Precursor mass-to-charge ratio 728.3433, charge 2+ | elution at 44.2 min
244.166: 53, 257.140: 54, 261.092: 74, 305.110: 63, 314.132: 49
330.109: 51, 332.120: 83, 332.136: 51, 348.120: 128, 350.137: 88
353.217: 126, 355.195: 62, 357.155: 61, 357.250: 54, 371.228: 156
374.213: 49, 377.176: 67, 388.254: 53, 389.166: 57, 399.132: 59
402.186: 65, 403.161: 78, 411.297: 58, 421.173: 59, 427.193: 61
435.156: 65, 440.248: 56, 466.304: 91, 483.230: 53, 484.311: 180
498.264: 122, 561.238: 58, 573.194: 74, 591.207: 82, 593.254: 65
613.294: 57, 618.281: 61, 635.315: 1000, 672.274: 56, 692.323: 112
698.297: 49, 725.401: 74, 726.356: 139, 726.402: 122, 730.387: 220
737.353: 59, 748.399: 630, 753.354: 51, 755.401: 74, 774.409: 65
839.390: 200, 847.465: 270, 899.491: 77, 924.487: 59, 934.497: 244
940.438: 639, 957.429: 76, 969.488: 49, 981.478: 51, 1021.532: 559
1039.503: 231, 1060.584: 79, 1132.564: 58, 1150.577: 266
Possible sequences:
#1 SSMESSVIPSFER - secure, 99%
Modified residues: none
Calculated mass: 1454.6711 Da
Error: +0.6 ppm
Backbone bonds with an ion: 6 of 12
Order not shown by the fragments: S1-M3, P9-R13
Peaks accounted for:
261.092 int ME
348.120 int SME
435.156 b4
591.207 b6-H2O
618.281 y5-NH3
635.315 y5
730.387 y6-H2O
748.399 y6
847.465 y7
934.497 y8
1021.532 y9
1132.564 y10-H2O
1150.577 y10

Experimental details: The analysed material came from Arabidopsis thaliana. The digesting enzyme was trypsin. The data come from maXis.